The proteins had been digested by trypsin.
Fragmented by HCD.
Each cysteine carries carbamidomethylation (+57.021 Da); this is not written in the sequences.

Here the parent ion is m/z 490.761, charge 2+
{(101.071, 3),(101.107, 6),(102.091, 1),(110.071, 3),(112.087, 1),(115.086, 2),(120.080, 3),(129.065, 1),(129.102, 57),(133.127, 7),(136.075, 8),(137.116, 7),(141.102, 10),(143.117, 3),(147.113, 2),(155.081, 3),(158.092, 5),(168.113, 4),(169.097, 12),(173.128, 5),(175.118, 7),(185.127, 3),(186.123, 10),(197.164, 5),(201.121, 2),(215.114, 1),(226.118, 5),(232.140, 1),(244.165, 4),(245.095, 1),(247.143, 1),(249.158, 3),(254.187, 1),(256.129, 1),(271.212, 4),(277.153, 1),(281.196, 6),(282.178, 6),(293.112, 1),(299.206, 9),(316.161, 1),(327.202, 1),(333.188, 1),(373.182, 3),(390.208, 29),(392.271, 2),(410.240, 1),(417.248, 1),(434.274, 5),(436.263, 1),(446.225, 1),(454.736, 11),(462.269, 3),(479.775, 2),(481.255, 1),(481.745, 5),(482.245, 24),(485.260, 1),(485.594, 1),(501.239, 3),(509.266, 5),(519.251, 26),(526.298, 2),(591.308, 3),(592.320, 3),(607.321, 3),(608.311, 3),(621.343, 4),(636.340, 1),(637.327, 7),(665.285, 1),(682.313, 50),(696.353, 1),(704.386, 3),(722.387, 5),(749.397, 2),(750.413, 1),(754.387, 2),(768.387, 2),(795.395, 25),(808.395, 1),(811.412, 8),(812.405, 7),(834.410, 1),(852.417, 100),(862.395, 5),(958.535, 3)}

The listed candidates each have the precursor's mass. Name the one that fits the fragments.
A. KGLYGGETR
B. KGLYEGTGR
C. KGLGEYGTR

The answer is B. Matched b and y ion counts: 8 for A, 12 for B and 7 for C.

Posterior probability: 99%
Peak assignments:
- a(1), 101.107
- imm R-NH3, 112.087
- imm Y, 136.075
- y(1)-NH3, 158.092
- b(2)-H2O, 168.113
- b(2)-NH3, 169.097
- y(1), 175.118
- b(2), 186.123
- y(2)-NH3, 215.114
- y(2), 232.140
- int(LY-CO), 249.158
- a(3), 271.212
- int(LY), 277.153
- b(3)-H2O, 281.196
- b(3)-NH3, 282.178
- int(YE), 293.112
- b(3), 299.206
- y(3)-NH3, 316.161
- y(3), 333.188
- y(4)-NH3, 373.182
- y(4), 390.208
- a(4), 434.274
- b(4), 462.269
- p-NH3^2+, 482.245
- y(5)-H2O, 501.239
- y(5), 519.251
- b(5), 591.308
- y(6)-NH3, 665.285
- y(6), 682.313
- y(7), 795.395
- y(8)-H2O, 834.410
- y(8), 852.417